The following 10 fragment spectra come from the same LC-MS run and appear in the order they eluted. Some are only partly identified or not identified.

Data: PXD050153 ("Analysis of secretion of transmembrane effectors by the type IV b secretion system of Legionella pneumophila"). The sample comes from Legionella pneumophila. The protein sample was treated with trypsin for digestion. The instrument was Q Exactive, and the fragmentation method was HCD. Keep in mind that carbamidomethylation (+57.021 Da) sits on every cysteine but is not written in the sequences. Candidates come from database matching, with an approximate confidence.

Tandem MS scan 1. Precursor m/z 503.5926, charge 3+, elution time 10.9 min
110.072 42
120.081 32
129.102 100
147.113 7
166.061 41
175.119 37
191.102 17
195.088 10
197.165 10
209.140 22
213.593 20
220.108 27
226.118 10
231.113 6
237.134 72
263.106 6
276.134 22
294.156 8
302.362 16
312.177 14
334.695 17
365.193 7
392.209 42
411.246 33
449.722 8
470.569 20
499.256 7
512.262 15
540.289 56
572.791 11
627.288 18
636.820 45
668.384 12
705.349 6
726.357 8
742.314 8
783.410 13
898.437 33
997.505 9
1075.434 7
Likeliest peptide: VHGAFVDDKEVHR, probability 99%
PTMs: none
Chemical formula: C66H101N21O20
Backbone bonds with an ion: 12 of 12
Marked peaks: 237.134 -> b2; 540.289 -> y4; 636.820 -> y11^2; 392.209 -> y6^2; 110.072 -> imm. H; 175.119 -> y1; 898.437 -> y7; 411.246 -> y3; 120.081 -> imm. F; 209.140 -> a2; 276.134 -> internal-GAF; 470.569 -> y12^3; 334.695 -> y5^2; 512.262 -> b5; 312.177 -> y2; 783.410 -> y6; 668.384 -> y5; 572.791 -> y9^2; 195.088 -> internal-HG; 997.505 -> y8; 726.357 -> b7; 294.156 -> b3; 449.722 -> y7^2; 499.256 -> y8^2; 365.193 -> b4; 705.349 -> y12^2

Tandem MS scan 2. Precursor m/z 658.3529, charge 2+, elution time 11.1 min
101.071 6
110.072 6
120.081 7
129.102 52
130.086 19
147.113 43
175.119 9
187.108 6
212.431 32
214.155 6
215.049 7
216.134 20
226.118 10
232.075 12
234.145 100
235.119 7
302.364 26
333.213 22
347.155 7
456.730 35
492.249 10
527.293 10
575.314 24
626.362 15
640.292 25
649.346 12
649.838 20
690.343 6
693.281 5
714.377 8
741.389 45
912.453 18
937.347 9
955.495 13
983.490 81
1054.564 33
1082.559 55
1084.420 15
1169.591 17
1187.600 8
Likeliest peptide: REQLVDNGAVSK, probability 99%
PTMs: none
Chemical formula: C54H94N18O20
Backbone bonds with an ion: 7 of 11
Marked peaks: 234.145 -> y2; 983.490 -> b9; 1082.559 -> b10; 129.102 -> y1-H2O; 741.389 -> b6; 147.113 -> y1; 456.730 -> b8^2; 1054.564 -> a10; 575.314 -> y6; 333.213 -> y3; 649.838 -> p-NH3^2; 216.134 -> y2-H2O; 130.086 -> y1-NH3; 912.453 -> b8; 1169.591 -> b11; 626.362 -> b5; 955.495 -> a9; 649.346 -> p-H2O^2; 527.293 -> b4; 492.249 -> b9^2; 690.343 -> y7; 101.071 -> imm. Q; 187.108 -> internal-VS

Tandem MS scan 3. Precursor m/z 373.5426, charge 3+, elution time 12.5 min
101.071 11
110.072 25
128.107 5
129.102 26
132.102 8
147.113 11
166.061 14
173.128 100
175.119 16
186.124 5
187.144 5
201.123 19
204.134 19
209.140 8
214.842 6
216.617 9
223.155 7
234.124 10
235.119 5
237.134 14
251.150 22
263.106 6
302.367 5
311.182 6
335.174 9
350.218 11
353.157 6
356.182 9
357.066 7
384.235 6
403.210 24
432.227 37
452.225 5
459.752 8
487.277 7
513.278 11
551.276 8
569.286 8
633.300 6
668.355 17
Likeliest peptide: TVIHVHPMGK, probability 99%
PTMs: none
Chemical formula: C50H83N15O12S
Backbone bonds with an ion: 8 of 9
Marked peaks: 173.128 -> a2; 432.227 -> y4; 129.102 -> y1-H2O; 110.072 -> imm. H; 403.210 -> y7^2; 251.150 -> internal-IH; 201.123 -> b2; 204.134 -> y2; 668.355 -> y6; 237.134 -> internal-HV; 147.113 -> y1; 350.218 -> internal-VIH; 335.174 -> y3; 216.617 -> y4^2; 209.140 -> internal-HV-CO; 459.752 -> y8^2; 569.286 -> y5; 487.277 -> internal-IHVH; 223.155 -> internal-IH-CO; 186.124 -> y2-H2O; 235.119 -> internal-HP

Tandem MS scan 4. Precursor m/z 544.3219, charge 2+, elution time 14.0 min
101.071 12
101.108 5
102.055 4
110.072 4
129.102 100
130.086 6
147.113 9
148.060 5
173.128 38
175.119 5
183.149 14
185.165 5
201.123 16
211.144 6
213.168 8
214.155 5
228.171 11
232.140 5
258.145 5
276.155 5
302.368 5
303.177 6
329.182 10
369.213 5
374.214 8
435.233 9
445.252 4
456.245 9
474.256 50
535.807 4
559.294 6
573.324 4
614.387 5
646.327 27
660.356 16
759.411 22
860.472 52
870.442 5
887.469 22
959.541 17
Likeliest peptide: KVTVSVPTEK, probability 99%
PTMs: none
Chemical formula: C48H86N12O16
Backbone bonds with an ion: 7 of 9
Marked peaks: 129.102 -> y1-H2O; 860.472 -> y8; 474.256 -> y4; 173.128 -> internal-VT-CO; 959.541 -> y9; 201.123 -> internal-VT; 660.356 -> y6; 228.171 -> b2; 147.113 -> y1; 456.245 -> y4-H2O; 130.086 -> y1-NH3; 211.144 -> b2-NH3; 614.387 -> b6; 101.108 -> a1; 276.155 -> y2; 258.145 -> y2-H2O; 573.324 -> y5; 535.807 -> p-NH3^2; 102.055 -> imm. E

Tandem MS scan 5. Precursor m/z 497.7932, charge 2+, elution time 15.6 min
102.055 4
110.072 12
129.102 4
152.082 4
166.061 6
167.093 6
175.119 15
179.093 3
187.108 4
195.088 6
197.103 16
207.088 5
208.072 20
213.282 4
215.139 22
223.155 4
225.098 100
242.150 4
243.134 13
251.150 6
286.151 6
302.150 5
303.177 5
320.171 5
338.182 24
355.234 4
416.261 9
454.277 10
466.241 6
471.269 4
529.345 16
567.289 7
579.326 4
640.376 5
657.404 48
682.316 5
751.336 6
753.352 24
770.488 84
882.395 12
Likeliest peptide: SHLQLIQR, probability 50% / SHLQLLQR, probability 50%
Marked peaks, taking the likeliest candidate: 225.098 -> b2; 770.488 -> y6; 657.404 -> y5; 338.182 -> b3; 529.345 -> y4; 197.103 -> a2; 175.119 -> y1; 110.072 -> imm. H; 454.277 -> y7^2; 416.261 -> y3; 466.241 -> b4; 251.150 -> internal-HL; 286.151 -> y2-NH3; 303.177 -> y2; 207.088 -> b2-H2O; 320.171 -> b3-H2O; 640.376 -> y5-NH3; 242.150 -> internal-LQ; 355.234 -> internal-LQL; 223.155 -> internal-HL-CO; 579.326 -> b5

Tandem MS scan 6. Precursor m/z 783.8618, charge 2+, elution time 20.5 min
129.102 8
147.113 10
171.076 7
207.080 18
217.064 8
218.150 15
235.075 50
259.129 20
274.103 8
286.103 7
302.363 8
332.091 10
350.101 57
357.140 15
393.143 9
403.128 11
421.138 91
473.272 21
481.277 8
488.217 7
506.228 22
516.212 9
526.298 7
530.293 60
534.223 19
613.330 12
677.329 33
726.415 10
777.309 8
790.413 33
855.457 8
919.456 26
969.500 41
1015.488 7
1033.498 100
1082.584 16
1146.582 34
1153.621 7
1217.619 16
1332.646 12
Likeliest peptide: M[Oxidation]SDAINELM[Oxidation]GPGTAK, probability 99%
PTMs: oxidation on M1 and oxidation on M9
Chemical formula: C63H107N17O25S2
Backbone bonds with an ion: 11 of 14
Marked peaks: 1033.498 -> y10; 421.138 -> b4; 530.293 -> y6; 350.101 -> b3; 235.075 -> b2; 969.500 -> y10-CH4SO; 1146.582 -> y11; 790.413 -> y8; 677.329 -> y7; 919.456 -> y9; 506.228 -> a5; 473.272 -> y5; 534.223 -> b5; 207.080 -> a2; 1217.619 -> y12; 1082.584 -> y11-CH4SO; 357.140 -> b4-CH4SO; 218.150 -> y2; 1332.646 -> y13; 613.330 -> y7-CH4SO; 403.128 -> b4-H2O; 332.091 -> b3-H2O; 726.415 -> y8-CH4SO; 147.113 -> y1; 393.143 -> a4; 516.212 -> b5-H2O; 855.457 -> y9-CH4SO; 129.102 -> y1-H2O; 217.064 -> b2-H2O; 777.309 -> b7; 274.103 -> internal-SDA; 1153.621 -> y12-CH4SO; 286.103 -> b3-CH4SO; 1015.488 -> y10-H2O; 171.076 -> b2-CH4SO

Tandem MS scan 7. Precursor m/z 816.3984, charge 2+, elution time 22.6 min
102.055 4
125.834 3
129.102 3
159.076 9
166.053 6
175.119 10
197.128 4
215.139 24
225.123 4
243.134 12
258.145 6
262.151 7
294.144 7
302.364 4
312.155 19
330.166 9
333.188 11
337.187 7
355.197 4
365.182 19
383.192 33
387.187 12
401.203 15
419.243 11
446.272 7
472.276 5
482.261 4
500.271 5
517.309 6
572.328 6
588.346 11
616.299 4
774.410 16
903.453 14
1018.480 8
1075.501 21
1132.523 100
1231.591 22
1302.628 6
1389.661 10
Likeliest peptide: EISAVGGDEGEAALASR, probability 99%
PTMs: none
Chemical formula: C66H110N20O28
Backbone bonds with an ion: 14 of 16
Marked peaks: 1132.523 -> y12; 383.192 -> b4-H2O; 215.139 -> a2; 1231.591 -> y13; 1075.501 -> y11; 312.155 -> b3-H2O; 774.410 -> y8; 401.203 -> b4; 903.453 -> y9; 243.134 -> b2; 588.346 -> y6; 333.188 -> y3; 175.119 -> y1; 1389.661 -> y15; 330.166 -> b3; 159.076 -> internal-SA; 1018.480 -> y10; 446.272 -> y4; 262.151 -> y2; 517.309 -> y5; 258.145 -> internal-SAV; 1302.628 -> y14; 472.276 -> a5; 500.271 -> b5; 616.299 -> y13^2; 225.123 -> b2-H2O; 482.261 -> b5-H2O; 102.055 -> a1

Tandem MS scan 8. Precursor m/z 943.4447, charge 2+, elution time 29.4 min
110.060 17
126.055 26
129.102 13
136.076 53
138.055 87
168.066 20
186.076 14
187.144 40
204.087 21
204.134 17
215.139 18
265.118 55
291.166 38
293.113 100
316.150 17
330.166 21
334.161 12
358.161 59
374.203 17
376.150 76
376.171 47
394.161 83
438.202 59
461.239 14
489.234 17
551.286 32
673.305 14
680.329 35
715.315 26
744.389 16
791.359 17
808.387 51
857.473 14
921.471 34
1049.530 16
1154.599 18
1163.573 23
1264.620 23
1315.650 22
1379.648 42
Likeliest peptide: YETIDTNQIQEIM[Oxidation]SGK, probability 99%
PTMs: oxidation on M13
Chemical formula: C79H128N20O31S
Backbone bonds with an ion: 13 of 15
Marked peaks: 293.113 -> b2; 394.161 -> b3; 376.150 -> b3-H2O; 438.202 -> y4; 265.118 -> a2; 136.076 -> imm. Y; 808.387 -> y7; 1379.648 -> y12; 187.144 -> internal-TI-CO; 291.166 -> y3; 680.329 -> y6; 921.471 -> y8; 551.286 -> y5; 1163.573 -> y10; 1264.620 -> y11; 1315.650 -> y12-CH4SO; 330.166 -> internal-TID; 215.139 -> internal-TI; 374.203 -> y4-CH4SO; 204.134 -> y2; 791.359 -> y7-NH3; 489.234 -> b4-H2O; 1049.530 -> y9; 744.389 -> y7-CH4SO; 461.239 -> y8^2; 857.473 -> y8-CH4SO; 129.102 -> y1-H2O

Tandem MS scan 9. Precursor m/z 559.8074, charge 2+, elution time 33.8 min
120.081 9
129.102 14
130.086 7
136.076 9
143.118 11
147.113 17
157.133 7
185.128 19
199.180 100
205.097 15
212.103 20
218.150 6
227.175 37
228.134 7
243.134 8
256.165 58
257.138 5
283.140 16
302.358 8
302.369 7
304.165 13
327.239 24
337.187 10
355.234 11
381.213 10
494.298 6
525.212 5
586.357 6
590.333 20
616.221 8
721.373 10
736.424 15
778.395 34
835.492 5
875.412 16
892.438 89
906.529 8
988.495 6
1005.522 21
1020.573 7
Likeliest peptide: ILNGMGCLLK, probability 99%
PTMs: only the fixed ones
Chemical formula: C48H87N13O13S2
Backbone bonds with an ion: 6 of 9
Marked peaks: 199.180 -> a2; 892.438 -> y8; 227.175 -> b2; 778.395 -> y7; 1005.522 -> y9; 590.333 -> y5; 147.113 -> y1; 875.412 -> y8-NH3; 129.102 -> y1-H2O; 381.213 -> b4-NH3; 721.373 -> y6; 130.086 -> y1-NH3; 228.134 -> internal-LN; 988.495 -> y9-NH3

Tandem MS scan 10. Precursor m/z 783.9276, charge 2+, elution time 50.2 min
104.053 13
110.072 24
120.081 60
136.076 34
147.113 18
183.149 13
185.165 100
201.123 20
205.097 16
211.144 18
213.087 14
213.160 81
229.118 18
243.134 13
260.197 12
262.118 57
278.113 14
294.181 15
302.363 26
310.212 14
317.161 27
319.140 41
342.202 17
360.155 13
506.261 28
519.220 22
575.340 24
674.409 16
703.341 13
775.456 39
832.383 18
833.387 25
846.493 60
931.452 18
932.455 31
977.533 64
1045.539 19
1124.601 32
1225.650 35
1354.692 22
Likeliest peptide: VLETFMATVTDVLK, probability 99%
PTMs: none
Chemical formula: C71H119N15O22S
Backbone bonds with an ion: 10 of 13
Marked peaks: 185.165 -> a2; 213.160 -> b2; 977.533 -> y9; 120.081 -> imm. F; 846.493 -> y8; 775.456 -> y7; 1225.650 -> y11; 1124.601 -> y10; 575.340 -> y5; 1354.692 -> y12; 201.123 -> internal-TV; 147.113 -> y1; 342.202 -> b3; 674.409 -> y6; 104.053 -> imm. M; 703.341 -> b6-H2O; 243.134 -> internal-LE; 260.197 -> y2